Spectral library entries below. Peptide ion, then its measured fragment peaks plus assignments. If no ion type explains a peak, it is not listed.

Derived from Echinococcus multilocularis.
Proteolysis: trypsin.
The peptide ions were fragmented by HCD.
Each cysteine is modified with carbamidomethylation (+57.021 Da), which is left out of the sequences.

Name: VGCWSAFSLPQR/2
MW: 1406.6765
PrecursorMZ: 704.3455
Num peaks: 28
101.071 17 Q immonium
120.081 59 F immonium
129.102 61 a2
133.043 91 C(cam) immonium
157.097 13 b2
159.091 59 W immonium
175.119 54 y1
183.113 11 int. SL-H2O
201.123 11 int. SL
207.113 11 int. FS-CO
218.060 16 int. GC
226.119 28 int. PQ
235.107 19 int. FS
289.132 19 a3
317.127 55 b3
319.123 26 int. CW-CO
330.182 10 int. FSL-H2O
347.118 9 int. CW
348.191 8 int. FSL
383.203 38 y3-NH3
400.230 72 y3
513.319 19 y4
600.347 44 y5
747.415 58 y6
818.452 49 y7
887.469 8 y8-H2O
905.484 100 y8
1091.563 36 y9
Reliability: firm, 99%

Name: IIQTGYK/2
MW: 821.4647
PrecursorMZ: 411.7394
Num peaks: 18
74.061 4 T immonium
84.045 8 Q-NH3 immonium
84.081 13 K-NH3 immonium
86.097 100 L/I immonium
101.071 6 Q immonium
129.102 14 y1-H2O
130.087 6 y1-NH3
136.076 14 Y immonium
147.113 10 y1
199.181 27 a2
227.176 3 b2
310.178 2 y2
367.199 5 y3
468.245 7 y4
578.292 5 y5-H2O
579.276 9 y5-NH3
596.305 6 y5
709.389 4 y6
Reliability: firm, 99%

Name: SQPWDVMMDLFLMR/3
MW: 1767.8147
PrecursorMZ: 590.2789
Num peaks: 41
158.092 7 y1-NH3
159.091 10 W immonium
175.119 39 y1
199.072 8 b2-NH3
201.123 10 int. DL-CO
216.098 31 b2
219.079 3 int. MD-CO
229.118 6 int. DL
233.164 10 int. LF-CO
235.093 5 int. MM-CO
247.075 15 int. MD
256.144 25 int. PW-CO
261.159 11 int. LF
263.088 4 int. MM
284.139 29 int. PW
289.133 14 y2-NH3
302.113 7 int. WD
306.158 21 y2
360.158 7 int. MDL
376.187 9 int. DLF
378.114 11 int. MMD
399.166 100 int. PWD
402.221 6 y3-NH3
419.242 39 y3
498.234 31 int. PWDV
549.285 5 y4-NH3
566.311 77 y4
596.244 10 b5-H2O
614.259 5 b5
629.272 11 int. PWDVM
679.395 56 y5
695.311 10 b6-H2O
713.323 14 b6
794.421 57 y6
826.354 3 b7-H2O
844.363 6 b7
925.462 40 y7
1056.504 17 y8
1155.578 6 y9
1270.601 12 y10
1456.667 4 y11
Reliability: firm, 99%

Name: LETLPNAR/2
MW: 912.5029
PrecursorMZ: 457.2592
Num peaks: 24
70.066 6 P immonium
74.061 2 T immonium
84.045 3 E-H2O immonium
86.097 100 L/I immonium
102.056 10 E immonium
158.093 2 y1-NH3
175.119 15 y1
212.103 5 int. PN
213.086 2 int. ET-H2O
215.139 38 a2
229.130 5 y4(2+)
231.097 3 int. ET
243.134 22 b2
246.155 2 y2
283.140 4 int. PNA
326.171 7 b3-H2O
343.173 2 y3-NH3
344.181 6 b3
440.225 9 y4-NH3
570.336 7 y5
671.384 33 y6
782.419 2 y7-H2O
783.397 2 y7-NH3
800.421 5 y7
Reliability: firm, 99%